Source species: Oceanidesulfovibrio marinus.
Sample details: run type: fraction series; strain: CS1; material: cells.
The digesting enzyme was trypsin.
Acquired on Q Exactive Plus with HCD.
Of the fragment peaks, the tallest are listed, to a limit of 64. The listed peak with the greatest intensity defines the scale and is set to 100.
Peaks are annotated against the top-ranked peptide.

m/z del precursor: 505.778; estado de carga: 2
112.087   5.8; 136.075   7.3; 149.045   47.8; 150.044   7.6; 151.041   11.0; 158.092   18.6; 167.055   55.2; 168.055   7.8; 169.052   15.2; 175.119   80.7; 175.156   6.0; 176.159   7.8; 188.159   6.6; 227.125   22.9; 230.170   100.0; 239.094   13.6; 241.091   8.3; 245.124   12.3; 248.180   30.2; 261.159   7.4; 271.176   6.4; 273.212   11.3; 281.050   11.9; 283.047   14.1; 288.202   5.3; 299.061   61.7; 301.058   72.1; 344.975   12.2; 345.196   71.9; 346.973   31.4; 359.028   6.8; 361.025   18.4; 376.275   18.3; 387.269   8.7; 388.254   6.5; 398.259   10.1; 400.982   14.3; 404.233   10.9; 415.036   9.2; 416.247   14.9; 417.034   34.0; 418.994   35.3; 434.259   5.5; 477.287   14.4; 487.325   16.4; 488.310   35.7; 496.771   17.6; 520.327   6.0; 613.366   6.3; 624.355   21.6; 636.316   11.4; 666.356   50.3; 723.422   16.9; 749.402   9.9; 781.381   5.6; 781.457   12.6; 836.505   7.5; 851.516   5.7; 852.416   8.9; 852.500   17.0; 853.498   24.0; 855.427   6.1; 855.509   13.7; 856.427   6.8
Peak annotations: 230.170 [cleaved tag]; 175.119 [y1]; 345.196 [b1]; 666.356 [y6]; 158.092 [y1-17]; 496.771 [prec-18(2+)]; 245.124 [y2-17]; 636.316 [b4]; 749.402 [b5]; 112.087 [Imm-R-17]
Possible sequences:
- [+229.1629]-N[+0.9840]GFSLSR: high
Modified residues: a TMT 6/10/11-plex tag on the N-terminus and deamidation on N1 | Chemical formula: C41[13C]4H72N11[15N]O14 | Intensity explained: 30% | Bonds covered: 4 of 6 | Residues the ladder does not order: G2-S4